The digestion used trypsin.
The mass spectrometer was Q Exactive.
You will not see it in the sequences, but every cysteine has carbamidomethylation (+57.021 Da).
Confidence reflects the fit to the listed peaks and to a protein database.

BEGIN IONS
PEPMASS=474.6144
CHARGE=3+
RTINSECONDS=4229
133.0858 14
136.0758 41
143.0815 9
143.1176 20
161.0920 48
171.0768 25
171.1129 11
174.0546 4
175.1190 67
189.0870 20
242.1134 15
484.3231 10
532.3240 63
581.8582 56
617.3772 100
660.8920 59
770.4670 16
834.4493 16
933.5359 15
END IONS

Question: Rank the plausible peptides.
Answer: TSAVLYFRPVLR
Reliability: 99%

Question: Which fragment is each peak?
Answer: 136.0758 (imm Y), 143.1176 (int. AV-CO), 161.0920 (a2), 171.0768 (b2-H2O), 171.1129 (int. AV), 175.1190 (y1), 189.0870 (b2), 242.1134 (b3-H2O), 484.3231 (y4), 532.3240 (y8++), 581.8582 (y9++), 617.3772 (y10++), 660.8920 (y11++), 770.4670 (y6-NH3), 933.5359 (y7-NH3)